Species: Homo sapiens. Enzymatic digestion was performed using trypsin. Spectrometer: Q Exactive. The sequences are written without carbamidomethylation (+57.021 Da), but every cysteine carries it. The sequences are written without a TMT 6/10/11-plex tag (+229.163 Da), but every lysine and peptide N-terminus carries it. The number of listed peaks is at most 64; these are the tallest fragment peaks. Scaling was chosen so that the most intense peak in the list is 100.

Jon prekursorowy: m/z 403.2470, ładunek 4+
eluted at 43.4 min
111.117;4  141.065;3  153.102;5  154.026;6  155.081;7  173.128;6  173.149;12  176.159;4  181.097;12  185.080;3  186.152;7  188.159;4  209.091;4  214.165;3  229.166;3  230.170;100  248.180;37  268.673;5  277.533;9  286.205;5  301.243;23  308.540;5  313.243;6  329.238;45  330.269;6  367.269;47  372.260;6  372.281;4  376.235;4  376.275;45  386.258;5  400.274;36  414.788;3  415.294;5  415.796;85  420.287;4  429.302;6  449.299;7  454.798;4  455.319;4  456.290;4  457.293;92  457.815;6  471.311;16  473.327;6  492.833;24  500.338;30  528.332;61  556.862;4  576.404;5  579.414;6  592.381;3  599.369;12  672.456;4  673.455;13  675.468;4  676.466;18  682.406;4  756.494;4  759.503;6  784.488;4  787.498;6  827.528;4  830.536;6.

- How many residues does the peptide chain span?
  Residues: 9.

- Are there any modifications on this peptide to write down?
  Affirmative: phosphorylation on T6.

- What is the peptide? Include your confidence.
  - VAGAAT[+79.9663]PKK 99%

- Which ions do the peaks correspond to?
  230.170 = intact tag, 277.533 = y3(3+), 301.243 = a1, 329.238 = b1, 367.269 = y2(2+), 372.281 = a2, 376.275 = y1, 400.274 = b2, 415.796 = y3(2+), 429.302 = a3, 455.319 = int(PK), 457.293 = b3, 492.833 = y5-98(2+), 500.338 = a4, 528.332 = b4, 556.862 = y7-98(2+), 592.381 = y8-98(2+), 599.369 = b5, 682.406 = b6-98

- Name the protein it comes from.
  Histone H1.3 (H1-3, P16402), residues 142 to 150.